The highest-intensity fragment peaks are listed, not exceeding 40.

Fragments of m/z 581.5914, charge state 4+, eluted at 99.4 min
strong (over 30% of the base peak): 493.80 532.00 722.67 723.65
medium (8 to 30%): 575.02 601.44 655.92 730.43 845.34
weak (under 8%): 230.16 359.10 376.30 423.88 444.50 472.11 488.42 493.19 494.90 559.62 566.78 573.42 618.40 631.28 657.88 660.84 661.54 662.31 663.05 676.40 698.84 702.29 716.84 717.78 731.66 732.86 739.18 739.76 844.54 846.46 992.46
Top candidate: (tmt)-ELEEDFIRSELK(tmt)K(tmt)
Probability: 0.99
Modified residues: a TMT 6/10/11-plex tag on the N-terminus, a TMT 6/10/11-plex tag on K12 and a TMT 6/10/11-plex tag on K13 | Share of listed intensity explained: 57% | Bonds covered: 6 of 12 | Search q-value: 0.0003 | Residues whose order the peaks leave open: L2-E3, I7-E10, L11-K13
What each peak is:
y3^2	423.88
y8^3	493.80
y5^2 or y9^3	532.00
y10^3	575.02
b3	601.44
y12^3	655.92
b4	730.43
b5	845.34
b6	992.46

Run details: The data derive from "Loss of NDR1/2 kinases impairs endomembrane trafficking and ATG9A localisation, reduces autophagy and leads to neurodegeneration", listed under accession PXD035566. Derived from Mus musculus. Experimental condition: strain: C57BL/6J background; material: hippocampus; time: postnatal day 20; extract: total proteome (phospho-enrichment flow-through), high-pH reversed-phase fraction; tmt mix: 5 control and 5 Ndr1/2 double knockout hippocampi; fraction: high-pH fraction 4. Proteolysis: trypsin. Instrument: Orbitrap Eclipse; fragmentation: CID. Fragment masses are of low resolution, good to about 0.5 m/z.